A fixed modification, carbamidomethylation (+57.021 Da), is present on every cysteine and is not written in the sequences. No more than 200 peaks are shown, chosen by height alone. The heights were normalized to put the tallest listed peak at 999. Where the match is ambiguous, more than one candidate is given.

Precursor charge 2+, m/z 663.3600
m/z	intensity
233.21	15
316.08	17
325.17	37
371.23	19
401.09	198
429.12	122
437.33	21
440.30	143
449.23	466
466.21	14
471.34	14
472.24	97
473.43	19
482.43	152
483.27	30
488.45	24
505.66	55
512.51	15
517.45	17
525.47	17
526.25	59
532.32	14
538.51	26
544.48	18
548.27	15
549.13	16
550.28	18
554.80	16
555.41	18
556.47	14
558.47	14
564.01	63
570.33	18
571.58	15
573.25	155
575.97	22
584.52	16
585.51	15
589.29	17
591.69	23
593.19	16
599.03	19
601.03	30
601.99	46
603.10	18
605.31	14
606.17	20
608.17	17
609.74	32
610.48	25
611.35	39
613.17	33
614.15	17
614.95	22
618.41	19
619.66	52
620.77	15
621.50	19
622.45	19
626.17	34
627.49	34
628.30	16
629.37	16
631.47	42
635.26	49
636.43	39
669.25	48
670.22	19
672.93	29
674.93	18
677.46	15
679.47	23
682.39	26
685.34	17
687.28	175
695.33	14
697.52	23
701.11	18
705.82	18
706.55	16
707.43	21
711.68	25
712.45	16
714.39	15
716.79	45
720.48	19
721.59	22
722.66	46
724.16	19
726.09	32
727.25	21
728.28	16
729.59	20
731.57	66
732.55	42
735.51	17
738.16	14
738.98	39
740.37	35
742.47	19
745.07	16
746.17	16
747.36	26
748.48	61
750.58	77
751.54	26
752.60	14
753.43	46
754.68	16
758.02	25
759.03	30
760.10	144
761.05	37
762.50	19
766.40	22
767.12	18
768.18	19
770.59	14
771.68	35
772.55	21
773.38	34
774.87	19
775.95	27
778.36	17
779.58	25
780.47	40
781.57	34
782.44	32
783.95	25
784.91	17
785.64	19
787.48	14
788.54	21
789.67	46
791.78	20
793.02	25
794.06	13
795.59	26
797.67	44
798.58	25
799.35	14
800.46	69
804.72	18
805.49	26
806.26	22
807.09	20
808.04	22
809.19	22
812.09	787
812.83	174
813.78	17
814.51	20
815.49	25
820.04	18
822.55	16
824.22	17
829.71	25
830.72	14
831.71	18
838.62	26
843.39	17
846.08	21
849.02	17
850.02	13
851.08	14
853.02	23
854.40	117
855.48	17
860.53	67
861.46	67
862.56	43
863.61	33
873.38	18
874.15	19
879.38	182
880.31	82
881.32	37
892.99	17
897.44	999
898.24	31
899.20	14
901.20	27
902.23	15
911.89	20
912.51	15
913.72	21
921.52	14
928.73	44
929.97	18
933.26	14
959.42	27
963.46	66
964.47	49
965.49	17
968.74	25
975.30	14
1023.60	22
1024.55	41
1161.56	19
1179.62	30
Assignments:
472.24 y4
573.25 y5
687.28 y6
800.46 y7
897.44 y8
449.23 y8^2+
429.12 b4
526.25 b5
753.43 b7
854.40 b8
1179.62 b11
879.38 y8-H2O
440.30 y8-H2O^2+
401.09 a4 or y7^2+
473.43 y4 iso1
855.48 b8 iso1
880.31 y8-H2O iso1
Plausible peptides:
* (-17.03)-QGFLPLNTPVEK, probability 99%
Mods: cyclisation to pyroglutamate on the N-terminus; Monoisotopic mass: 1324.7027 Da; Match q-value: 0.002; Observed mass: 1324.705 Da; Stretches of unproven order: Q1-L4, P9-E11

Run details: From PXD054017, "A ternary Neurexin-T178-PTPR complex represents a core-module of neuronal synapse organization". Organisms in this study: Mus musculus and Rattus norvegicus. Sample details: material: brain membrane fraction; genotype: NRX3 knockout; treatment: affinity purification with anti-NRX3; method: Orbitrap Elite, CID top10. Peptides were generated by digestion with trypsin. Note that fragmentation was by CID. Fragment tolerance: 0.5 m/z.